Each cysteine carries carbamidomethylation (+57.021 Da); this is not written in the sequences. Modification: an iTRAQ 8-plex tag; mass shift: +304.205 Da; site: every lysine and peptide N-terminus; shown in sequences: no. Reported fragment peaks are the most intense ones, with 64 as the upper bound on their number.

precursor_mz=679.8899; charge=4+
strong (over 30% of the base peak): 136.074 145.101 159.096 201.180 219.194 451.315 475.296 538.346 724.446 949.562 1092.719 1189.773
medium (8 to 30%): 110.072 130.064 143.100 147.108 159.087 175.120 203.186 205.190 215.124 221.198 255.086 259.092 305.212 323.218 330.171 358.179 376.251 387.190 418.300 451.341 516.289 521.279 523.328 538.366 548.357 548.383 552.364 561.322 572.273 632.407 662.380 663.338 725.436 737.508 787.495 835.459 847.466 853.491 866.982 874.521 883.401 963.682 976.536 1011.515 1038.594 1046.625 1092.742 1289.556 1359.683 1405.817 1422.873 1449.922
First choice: KLLEPPYVDSLEWSK
Match confidence: tentative
Close rivals: KLLEPPYVDSIEWSK (tentative)
Annotated peaks (top candidate):
136.074 imm(Y)
305.212 cleaved tag
451.315 y1
538.346 y2
725.436 b7^2
737.508 b1
835.459 y4-H2O
963.682 b3
1092.719 b4
1189.773 b5

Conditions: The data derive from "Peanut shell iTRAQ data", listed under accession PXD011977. The sample comes from Arachis hypogaea. Sample details: run type: fraction series; material: shell; extract: high-pH reversed-phase peptide fraction; itraq channels: mixed treatment conditions. Proteolysis was carried out with trypsin. Source instrument: TripleTOF 5600.